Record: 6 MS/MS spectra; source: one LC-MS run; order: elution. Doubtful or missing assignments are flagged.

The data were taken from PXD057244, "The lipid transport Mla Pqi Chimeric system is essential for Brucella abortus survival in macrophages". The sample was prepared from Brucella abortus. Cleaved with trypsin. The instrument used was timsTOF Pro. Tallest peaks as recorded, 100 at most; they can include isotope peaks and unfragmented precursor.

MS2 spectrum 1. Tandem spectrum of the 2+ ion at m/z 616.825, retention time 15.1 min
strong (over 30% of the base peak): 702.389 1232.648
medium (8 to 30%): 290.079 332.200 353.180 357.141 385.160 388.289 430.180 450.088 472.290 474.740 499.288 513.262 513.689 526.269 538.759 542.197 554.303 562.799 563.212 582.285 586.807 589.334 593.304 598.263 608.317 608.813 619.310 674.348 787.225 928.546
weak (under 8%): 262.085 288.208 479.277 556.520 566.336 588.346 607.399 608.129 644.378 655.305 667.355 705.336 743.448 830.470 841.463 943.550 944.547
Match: C(cam)EIKNVNSIR
ID confidence: firm, 99%
Close rivals: none
Theoretical neutral mass: 1231.6343 Da; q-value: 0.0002; Organism: Brucella abortus; Neutral mass: 1231.635 Da
What each peak is:
- a(2), 262.085
- y(2), 288.208
- b(2), 290.079
- b(3)-H2O, 385.160
- y(8)(2+), 472.290
- y(5), 588.346
- parent-NH3(2+), 608.317
- parent-NH3(2+)+i, 608.813
- y(6), 702.389
- y(7), 830.470
- y(8), 943.550
- y(8)+i, 944.547
- parent, 1232.648

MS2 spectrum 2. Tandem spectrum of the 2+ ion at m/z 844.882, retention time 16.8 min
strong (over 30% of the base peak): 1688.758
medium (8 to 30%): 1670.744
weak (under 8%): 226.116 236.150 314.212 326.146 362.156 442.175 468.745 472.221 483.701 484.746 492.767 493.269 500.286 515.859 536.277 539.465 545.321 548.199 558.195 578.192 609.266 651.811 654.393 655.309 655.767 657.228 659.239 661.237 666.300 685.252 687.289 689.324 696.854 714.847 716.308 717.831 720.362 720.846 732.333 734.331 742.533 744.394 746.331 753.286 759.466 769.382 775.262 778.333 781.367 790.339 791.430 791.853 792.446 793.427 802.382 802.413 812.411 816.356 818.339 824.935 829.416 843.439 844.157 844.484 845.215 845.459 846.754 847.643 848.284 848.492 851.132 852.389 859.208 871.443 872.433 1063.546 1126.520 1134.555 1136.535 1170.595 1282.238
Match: EMEEGELPQEGERR
ID confidence: tentative, 60%
Close rivals: none
Neutral mass: 1687.749 Da
What each peak is:
- y(8)(2+), 492.767
- y(8)(2+)+i, 493.269
- b(5)-H2O, 558.195
- y(12)(2+), 714.847
- b(7), 818.339
- y(7), 871.443
- y(10), 1170.595
- parent, 1688.758

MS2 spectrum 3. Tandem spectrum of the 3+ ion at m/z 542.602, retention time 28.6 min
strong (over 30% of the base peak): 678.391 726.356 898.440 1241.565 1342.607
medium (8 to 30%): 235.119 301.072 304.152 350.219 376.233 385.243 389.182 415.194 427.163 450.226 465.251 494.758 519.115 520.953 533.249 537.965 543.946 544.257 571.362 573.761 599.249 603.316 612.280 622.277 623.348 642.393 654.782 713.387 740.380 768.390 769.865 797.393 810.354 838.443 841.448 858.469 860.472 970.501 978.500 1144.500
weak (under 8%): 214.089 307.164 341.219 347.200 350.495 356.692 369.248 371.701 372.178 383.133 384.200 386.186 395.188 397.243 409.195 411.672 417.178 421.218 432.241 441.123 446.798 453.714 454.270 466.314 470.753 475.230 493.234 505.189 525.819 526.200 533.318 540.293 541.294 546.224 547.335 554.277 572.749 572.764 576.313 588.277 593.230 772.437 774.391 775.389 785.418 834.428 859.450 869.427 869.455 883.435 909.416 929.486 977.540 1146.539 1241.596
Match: VAITPDMTAGELHDR
ID confidence: firm, 99%
Close rivals: none
Theoretical neutral mass: 1624.7879 Da; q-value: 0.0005; Organism: Brucella abortus; Neutral mass: 1624.784 Da
What each peak is:
- b(4), 385.243
- y(3)-H2O, 409.195
- y(4), 540.293
- y(10)(2+), 572.764
- y(11)-H2O(2+), 612.280
- y(6), 726.356
- y(7), 797.393
- y(8), 898.440
- y(10), 1144.500
- y(11), 1241.565
- y(12), 1342.607

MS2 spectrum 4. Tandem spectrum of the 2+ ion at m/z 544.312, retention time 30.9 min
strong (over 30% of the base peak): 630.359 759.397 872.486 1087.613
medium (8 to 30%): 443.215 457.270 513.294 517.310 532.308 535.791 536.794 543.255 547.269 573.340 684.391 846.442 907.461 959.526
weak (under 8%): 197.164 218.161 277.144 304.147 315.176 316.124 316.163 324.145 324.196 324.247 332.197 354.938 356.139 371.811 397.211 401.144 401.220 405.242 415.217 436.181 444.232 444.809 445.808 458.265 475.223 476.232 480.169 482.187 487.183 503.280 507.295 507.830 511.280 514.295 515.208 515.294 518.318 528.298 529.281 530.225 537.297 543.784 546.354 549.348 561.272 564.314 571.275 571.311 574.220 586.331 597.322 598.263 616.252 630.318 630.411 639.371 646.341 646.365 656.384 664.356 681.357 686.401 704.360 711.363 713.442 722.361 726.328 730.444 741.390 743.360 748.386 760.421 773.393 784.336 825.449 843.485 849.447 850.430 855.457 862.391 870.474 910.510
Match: KLVDDLWAK
ID confidence: fair, 75%
Close rivals: TLIEGPLTSR as its M+1 isotope - speculative, 15%
Another sequence also explains some of the peaks.
Neutral mass: 1086.609 Da
What each peak is under the best match:
- y(7)-NH3(2+), 415.217
- y(4), 517.310
- parent-NH3(2+), 535.791
- b(5), 571.311
- b(6), 684.391
- y(7), 846.442
- b(7), 870.474
- y(8), 959.526
- parent, 1087.613

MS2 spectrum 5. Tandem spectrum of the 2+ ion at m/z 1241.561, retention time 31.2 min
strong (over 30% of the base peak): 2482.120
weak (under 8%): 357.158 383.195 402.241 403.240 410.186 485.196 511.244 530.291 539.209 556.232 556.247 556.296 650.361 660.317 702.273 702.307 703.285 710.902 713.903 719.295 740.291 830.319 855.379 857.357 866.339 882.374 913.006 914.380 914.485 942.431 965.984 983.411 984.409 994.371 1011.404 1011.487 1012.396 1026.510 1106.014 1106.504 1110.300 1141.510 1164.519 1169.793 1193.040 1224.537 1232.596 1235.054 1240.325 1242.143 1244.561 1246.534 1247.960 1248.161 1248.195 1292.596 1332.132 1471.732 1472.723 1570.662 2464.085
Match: TGNPDAYYEPNSFNGPVEQPSAK
ID confidence: tentative, 60%
Close rivals: none
Neutral mass: 2481.107 Da
What each peak is:
- y(4), 402.241
- b(5), 485.196
- y(5), 530.291
- b(6)-NH3, 539.209
- b(6), 556.232
- b(7)-NH3, 702.273
- b(7), 719.295
- b(8), 882.374
- a(9), 983.411
- b(9)-NH3, 994.371
- b(9), 1011.404
- y(10), 1026.510
- y(14), 1471.732
- b(14), 1570.662
- parent, 2482.120

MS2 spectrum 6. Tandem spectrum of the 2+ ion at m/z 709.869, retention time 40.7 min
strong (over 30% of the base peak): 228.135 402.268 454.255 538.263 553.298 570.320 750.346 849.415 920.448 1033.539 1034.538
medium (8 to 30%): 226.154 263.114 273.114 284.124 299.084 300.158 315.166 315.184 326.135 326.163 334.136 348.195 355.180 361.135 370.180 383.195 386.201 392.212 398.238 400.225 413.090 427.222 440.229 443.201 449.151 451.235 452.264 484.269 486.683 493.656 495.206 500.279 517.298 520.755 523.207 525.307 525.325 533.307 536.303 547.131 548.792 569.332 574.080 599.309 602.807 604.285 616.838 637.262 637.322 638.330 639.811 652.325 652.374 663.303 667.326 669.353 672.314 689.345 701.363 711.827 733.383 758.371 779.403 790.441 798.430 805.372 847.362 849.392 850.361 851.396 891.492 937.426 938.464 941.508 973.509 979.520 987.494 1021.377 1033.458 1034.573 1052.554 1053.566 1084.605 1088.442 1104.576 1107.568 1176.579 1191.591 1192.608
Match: NLSALAVDDIMTR
ID confidence: firm, 99%
Close rivals: none
Theoretical neutral mass: 1417.7235 Da; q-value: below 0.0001; Organism: Brucella abortus; Neutral mass: 1417.723 Da
What each peak is:
- b(2), 228.135
- b(3), 315.166
- b(4), 386.201
- b(6)-NH3, 553.298
- b(6), 570.320
- b(7)-NH3, 652.374
- parent-NH3(2+), 701.363
- y(6), 750.346
- y(7), 849.415
- y(8), 920.448
- y(9), 1033.539
- y(10), 1104.576
- y(11), 1191.591